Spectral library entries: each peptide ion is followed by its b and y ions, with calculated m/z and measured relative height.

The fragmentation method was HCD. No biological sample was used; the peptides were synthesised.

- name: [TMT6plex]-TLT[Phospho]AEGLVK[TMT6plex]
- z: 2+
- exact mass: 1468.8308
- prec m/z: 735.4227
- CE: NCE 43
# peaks
- 331.218 [929] b1
- 376.276 [999] y1
- 444.302 [300] b2
- 475.344 [320] y2
- 588.428 [90] y3
- 645.450 [290] y4
- 774.492 [90] y5
- 845.529 [100] y6

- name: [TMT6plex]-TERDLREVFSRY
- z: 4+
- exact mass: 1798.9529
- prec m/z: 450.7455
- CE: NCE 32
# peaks
- 182.081 [10] y1
- 308.684 [40] b3(2+)
- 331.218 [30] b1
- 334.196 [40] b6(3+)
- 366.198 [310] b4(2+)
- 377.210 [40] b7(3+)
- 410.233 [999] b8(3+)
- 422.740 [30] b5(2+)
- 425.214 [120] y3
- 447.574 [30] y10(3+)
- 459.256 [30] b9(3+)
- 460.260 [50] b2
- 478.751 [10] y7(2+)
- 488.267 [10] b10(3+)
- 535.293 [400] y8(2+)
- 540.300 [20] b11(3+)
- 572.283 [190] y4
- 592.807 [70] y9(2+)
- 671.351 [70] y5
- 731.389 [10] b4
- 800.394 [50] y6

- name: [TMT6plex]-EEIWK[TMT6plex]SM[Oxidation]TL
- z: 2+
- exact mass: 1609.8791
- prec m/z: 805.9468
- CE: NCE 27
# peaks
- 359.213 [500] b1
- 488.255 [749] b2
- 572.842 [999] b5(2+)
- 601.339 [749] b3
- 616.358 [500] b6(2+)
- 689.876 [999] b7(2+)
- 740.400 [999] b8(2+)
- 787.419 [250] b4
- 824.475 [250] y5
- 1010.554 [250] y6

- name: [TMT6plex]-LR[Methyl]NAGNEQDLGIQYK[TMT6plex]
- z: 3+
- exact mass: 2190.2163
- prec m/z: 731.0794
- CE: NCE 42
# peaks
- 257.189 [20] b2(2+)
- 270.173 [20] y2(2+)
- 314.211 [40] b3(2+)
- 334.202 [10] y3(2+)
- 343.254 [60] b1
- 349.729 [20] b4(2+)
- 376.276 [569] y1
- 378.240 [30] b5(2+)
- 435.261 [110] b6(2+)
- 499.783 [210] b7(2+)
- 513.371 [20] b2
- 539.339 [470] y2
- 563.812 [150] b8(2+)
- 621.325 [999] b9(2+)
- 627.414 [20] b3
- 667.398 [330] y3
- 677.867 [60] b10(2+)
- 706.378 [120] b11(2+)
- 755.473 [20] b5
- 780.482 [60] y4
- 837.503 [160] y5
- 869.515 [50] b6
- 950.587 [40] y6
- 998.558 [70] b7
- 1065.614 [20] y7
- 1241.644 [130] b9
- 1411.749 [40] b11

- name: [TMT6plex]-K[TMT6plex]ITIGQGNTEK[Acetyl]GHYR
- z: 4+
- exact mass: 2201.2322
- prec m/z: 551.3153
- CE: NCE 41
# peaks
- 175.119 [599] y1
- 238.124 [160] y3(2+)
- 266.635 [60] y4(2+)
- 294.218 [150] b1(2+)
- 338.182 [420] y2
- 350.760 [180] b2(2+)
- 351.688 [110] y5(2+)
- 401.284 [839] b3(2+)
- 457.826 [480] b4(2+)
- 475.241 [240] y3
- 486.336 [669] b5(2+)
- 532.263 [999] y4
- 550.366 [529] b6(2+)
- 578.876 [569] b7(2+)
- 587.428 [90] b1
- 635.898 [480] b8(2+)
- 702.368 [669] y5
- 750.943 [120] b10(2+)
- 801.560 [130] b3
- 831.411 [250] y6
- 914.644 [60] b4
- 932.458 [50] y7

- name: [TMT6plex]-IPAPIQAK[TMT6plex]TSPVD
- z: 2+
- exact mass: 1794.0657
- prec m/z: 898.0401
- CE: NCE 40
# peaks
- 233.113 [10] y2
- 330.166 [80] y3
- 343.254 [999] b1
- 417.198 [20] y4
- 440.307 [80] b2
- 511.344 [140] b3
- 608.397 [10] b4
- 639.421 [40] b8(2+)
- 689.945 [10] b9(2+)
- 721.481 [20] b5
- 733.461 [30] b10(2+)
- 849.540 [20] b6
- 875.504 [70] y6
- 920.577 [10] b7
- 946.541 [80] y7
- 1074.599 [50] y8
- 1187.683 [20] y9
- 1284.736 [70] y10
- 1355.773 [10] y11
- 1452.826 [80] y12

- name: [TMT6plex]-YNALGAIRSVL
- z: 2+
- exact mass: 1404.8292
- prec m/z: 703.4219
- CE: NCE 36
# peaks
- 132.102 [30] y1
- 231.170 [140] y2
- 393.234 [589] b1
- 474.303 [120] y4
- 507.276 [460] b2
- 544.824 [999] b8(2+)
- 578.314 [539] b3
- 587.388 [100] y5
- 588.340 [440] b9(2+)
- 637.875 [450] b10(2+)
- 658.425 [80] y6
- 691.398 [549] b4
- 715.446 [500] y7
- 748.419 [509] b5
- 819.456 [999] b6
- 828.530 [260] y8
- 899.567 [270] y9
- 932.540 [320] b7
- 1013.610 [669] y10

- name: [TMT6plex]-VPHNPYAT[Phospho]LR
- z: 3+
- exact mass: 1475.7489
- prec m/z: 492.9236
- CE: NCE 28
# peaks
- 175.119 [70] y1
- 282.179 [509] b3(2+)
- 288.203 [140] y2
- 329.239 [150] b1
- 339.200 [999] b4(2+)
- 387.727 [50] b5(2+)
- 400.689 [140] y6(2+)
- 426.291 [90] b2
- 457.710 [30] y7(2+)
- 469.258 [30] b6(2+)
- 504.777 [10] b7(2+)
- 540.254 [20] y4
- 563.350 [220] b3
- 677.393 [110] b4
- 800.370 [160] y6

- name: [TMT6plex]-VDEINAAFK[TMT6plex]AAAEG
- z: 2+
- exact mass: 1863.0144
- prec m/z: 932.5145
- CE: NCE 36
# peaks
- 329.239 [509] b1
- 444.266 [999] b2
- 573.308 [889] b3
- 686.392 [410] b4
- 723.922 [679] b9(2+)
- 759.440 [559] b10(2+)
- 775.451 [250] y6
- 794.959 [450] b11(2+)
- 800.435 [440] b5
- 830.477 [220] b12(2+)
- 871.472 [390] b6
- 894.998 [210] b13(2+)
- 922.520 [230] y7
- 942.509 [400] b7
- 993.557 [190] y8
- 1064.594 [130] y9
- 1089.578 [250] b8
- 1178.637 [120] y10
- 1291.721 [180] y11
- 1420.763 [100] y12
- 1535.790 [90] y13

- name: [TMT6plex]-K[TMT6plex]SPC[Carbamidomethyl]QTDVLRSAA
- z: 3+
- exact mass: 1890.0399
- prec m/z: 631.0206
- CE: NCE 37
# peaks
- 294.218 [174] b1(2+)
- 337.734 [174] b2(2+)
- 404.225 [43] y4
- 466.275 [174] b4(2+)
- 517.309 [87] y5
- 530.305 [130] b5(2+)
- 580.829 [87] b6(2+)
- 587.428 [87] b1
- 616.378 [434] y6
- 638.342 [999] b7(2+)
- 687.876 [348] b8(2+)
- 731.405 [87] y7
- 744.418 [87] b9(2+)
- 832.452 [217] y8
- 960.511 [43] y9
- 1120.542 [43] y10
- 1217.594 [87] y11
- 1304.626 [43] y12

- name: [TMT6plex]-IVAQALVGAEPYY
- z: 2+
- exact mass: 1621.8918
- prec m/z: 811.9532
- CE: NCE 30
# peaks
- 182.081 [20] y1
- 343.254 [60] b1
- 345.145 [390] y2
- 442.197 [999] y3
- 442.323 [90] b2
- 513.360 [90] b3
- 571.240 [30] y4
- 641.418 [170] b4
- 712.456 [470] b5
- 798.367 [10] y7
- 825.540 [509] b6
- 924.608 [400] b7
- 981.629 [160] b8
- 1052.667 [200] b9
- 1181.709 [440] b10

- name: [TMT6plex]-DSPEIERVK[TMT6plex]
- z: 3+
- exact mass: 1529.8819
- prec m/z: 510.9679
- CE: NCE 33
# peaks
- 316.226 [430] y3(2+)
- 345.197 [280] b1
- 376.276 [539] y1
- 380.748 [20] y4(2+)
- 432.229 [190] b2
- 437.290 [999] y5(2+)
- 475.344 [390] y2
- 528.780 [410] b7(2+)
- 529.282 [150] b3
- 550.337 [150] y7(2+)
- 578.314 [80] b8(2+)
- 593.853 [689] y8(2+)
- 658.325 [709] b4
- 771.409 [150] b5
- 900.451 [120] b6

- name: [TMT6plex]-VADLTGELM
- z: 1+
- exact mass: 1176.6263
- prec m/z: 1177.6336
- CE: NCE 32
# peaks
- 329.239 [230] b1
- 400.276 [160] b2
- 515.303 [999] b3
- 628.387 [360] b4
- 729.434 [310] b5
- 786.456 [180] b6
- 915.498 [679] b7
- 1028.583 [290] b8

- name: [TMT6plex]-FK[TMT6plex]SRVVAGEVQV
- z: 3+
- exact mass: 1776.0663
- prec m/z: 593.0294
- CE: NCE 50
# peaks
- 118.086 [999] y1
- 246.145 [79] y2
- 367.752 [238] b2(2+)
- 377.239 [301] b1
- 411.268 [190] b3(2+)
- 489.318 [587] b4(2+)
- 538.853 [190] b5(2+)
- 588.387 [285] b6(2+)
- 623.905 [349] b7(2+)
- 652.416 [523] b8(2+)
- 716.937 [476] b9(2+)
- 734.497 [63] b2
- 821.529 [63] b3
- 830.501 [48] b11(2+)
- 977.630 [32] b4
- 1432.868 [32] b9